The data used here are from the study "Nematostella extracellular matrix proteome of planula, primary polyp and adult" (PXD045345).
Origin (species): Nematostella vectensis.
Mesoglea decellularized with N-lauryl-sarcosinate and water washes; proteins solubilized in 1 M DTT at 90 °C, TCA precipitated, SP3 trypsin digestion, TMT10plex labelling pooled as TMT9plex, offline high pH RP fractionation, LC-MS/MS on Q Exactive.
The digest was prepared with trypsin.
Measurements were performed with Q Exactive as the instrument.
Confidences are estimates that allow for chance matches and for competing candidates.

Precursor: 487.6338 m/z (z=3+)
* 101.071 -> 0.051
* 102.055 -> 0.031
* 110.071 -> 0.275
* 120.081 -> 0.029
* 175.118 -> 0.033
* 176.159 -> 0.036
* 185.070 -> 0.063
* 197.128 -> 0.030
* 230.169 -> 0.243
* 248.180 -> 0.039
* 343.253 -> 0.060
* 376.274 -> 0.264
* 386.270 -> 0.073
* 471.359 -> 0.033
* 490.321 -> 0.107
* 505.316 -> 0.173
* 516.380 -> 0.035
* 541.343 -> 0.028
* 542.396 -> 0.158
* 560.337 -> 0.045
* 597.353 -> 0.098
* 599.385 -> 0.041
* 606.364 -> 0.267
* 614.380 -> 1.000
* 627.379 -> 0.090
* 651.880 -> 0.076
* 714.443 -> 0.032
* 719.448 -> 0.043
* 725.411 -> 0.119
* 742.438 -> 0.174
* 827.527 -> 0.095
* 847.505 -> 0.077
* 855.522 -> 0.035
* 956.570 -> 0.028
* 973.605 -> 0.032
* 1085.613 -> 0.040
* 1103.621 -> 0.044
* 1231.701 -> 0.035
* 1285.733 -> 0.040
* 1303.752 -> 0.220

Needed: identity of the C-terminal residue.
K = lysine.

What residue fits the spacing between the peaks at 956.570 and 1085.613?
Taking the difference yields 129.043, in agreement with glutamate (E), residue mass 129.043.

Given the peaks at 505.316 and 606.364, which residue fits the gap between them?
Difference 101.048, in line with threonine (T) (residue mass 101.048).

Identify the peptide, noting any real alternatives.
(tmt)-RLDQITEK(tmt)
Conf.: 0.99

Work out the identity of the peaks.
y1 at 376.274; y2 at 505.316; y3 at 606.364; y4 at 719.448; y5 at 847.505; b1 at 386.270; b3 at 614.380; b4 at 742.438; b5 at 855.522; b6 at 956.570; b7 at 1085.613; b3-NH3 at 597.353; b4-NH3 at 725.411; a2 at 471.359; a4 at 714.443; a5 at 827.527; imm Q at 101.071; imm E at 102.055; whole tag at 230.169